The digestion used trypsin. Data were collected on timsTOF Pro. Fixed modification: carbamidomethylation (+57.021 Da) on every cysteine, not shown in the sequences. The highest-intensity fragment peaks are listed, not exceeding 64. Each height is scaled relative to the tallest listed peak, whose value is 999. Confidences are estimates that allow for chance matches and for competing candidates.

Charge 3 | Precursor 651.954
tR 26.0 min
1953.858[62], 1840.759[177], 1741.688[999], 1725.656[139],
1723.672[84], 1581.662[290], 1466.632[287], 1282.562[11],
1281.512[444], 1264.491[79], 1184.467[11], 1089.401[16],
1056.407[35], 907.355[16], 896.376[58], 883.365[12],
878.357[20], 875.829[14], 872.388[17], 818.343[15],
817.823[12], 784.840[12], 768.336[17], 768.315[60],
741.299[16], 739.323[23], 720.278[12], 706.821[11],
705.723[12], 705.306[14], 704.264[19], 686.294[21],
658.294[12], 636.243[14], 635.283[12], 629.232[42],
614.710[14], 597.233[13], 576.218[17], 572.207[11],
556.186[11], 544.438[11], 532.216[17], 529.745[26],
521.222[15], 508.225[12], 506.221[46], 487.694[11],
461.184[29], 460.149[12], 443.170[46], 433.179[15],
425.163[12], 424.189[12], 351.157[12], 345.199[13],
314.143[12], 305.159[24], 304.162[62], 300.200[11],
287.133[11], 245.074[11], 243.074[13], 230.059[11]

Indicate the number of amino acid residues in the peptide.
Number of residues: 16.

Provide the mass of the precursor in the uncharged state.
Mass (neutral) 1952.840 Da, computed as (m/z − 1.00728) × 3.

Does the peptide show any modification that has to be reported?
Negative.

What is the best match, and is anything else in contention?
{"LVCDGKPQCQDFSDER": 0.99}

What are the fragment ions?
1741.69 is y14, 1281.51 is y10, 1581.66 is y13, 1466.63 is y12, 1840.76 is y15, 1723.67 is y14-18, 1264.49 is y10-17, 1953.86 is prec, 304.16 is y2, 768.32 is y6, 896.38 is y7, 506.22 is y4, 629.23 is internal PQCQD, 1056.41 is y8, 461.18 is internal CDGK, 529.75 is b9^2, 878.36 is y7-18, 768.34 is b13^2, 705.31 is y11^2, 345.20 is a3, 635.28 is y5-18, 1184.47 is y9, 287.13 is y2-17

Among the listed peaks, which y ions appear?
y2, y4, y6, y7, y8, y9, y10, y11, y12, y13, y14 and y15.

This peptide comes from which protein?
Low-density lipoprotein receptor-related protein 2-like isoform X1 (LOC113079526, A0A6P6NGL9, Carassius auratus), residues 1717 to 1732; the same sequence is also encoded elsewhere (other genes: 3).

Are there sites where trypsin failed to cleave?
There are none.